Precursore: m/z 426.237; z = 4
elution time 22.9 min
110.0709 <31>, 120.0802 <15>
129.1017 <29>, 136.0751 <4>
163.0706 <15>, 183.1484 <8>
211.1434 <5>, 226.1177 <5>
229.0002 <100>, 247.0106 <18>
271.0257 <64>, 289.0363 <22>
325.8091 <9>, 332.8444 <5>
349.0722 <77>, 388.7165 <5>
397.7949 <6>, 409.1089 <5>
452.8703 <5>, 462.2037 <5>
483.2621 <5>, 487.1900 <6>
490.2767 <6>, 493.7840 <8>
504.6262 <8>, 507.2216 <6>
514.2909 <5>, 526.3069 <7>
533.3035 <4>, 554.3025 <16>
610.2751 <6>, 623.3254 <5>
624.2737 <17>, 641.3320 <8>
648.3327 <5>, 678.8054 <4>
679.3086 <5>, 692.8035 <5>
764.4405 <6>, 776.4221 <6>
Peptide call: DKKEFKPLPGRTAASG [probable]
Explained intensity: 12%
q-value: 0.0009
Taxon: Homo sapiens
Residues the ladder does not order: D1-F5, P7-L8, P9-A13, S15-G16
Marked peaks: {"120.08": "immonium F", "163.07": "y2", "226.12": "b2-H2O", "388.72": "b6^2", "490.28": "b13^3", "493.78": "b8^2", "533.30": "b9-H2O^2", "648.33": "b5", "776.42": "b6"}

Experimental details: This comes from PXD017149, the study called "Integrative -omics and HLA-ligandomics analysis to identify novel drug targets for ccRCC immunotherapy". This sample is of Homo sapiens origin. Sample details: material: tumor tissue; clinical group: clear cell renal cell carcinoma; extract: HLA class II peptides (Tü39 and L243 immunoprecipitation). The spectra come from peptides that were not subjected to protease digestion. Acquisition: HCD on LTQ Orbitrap.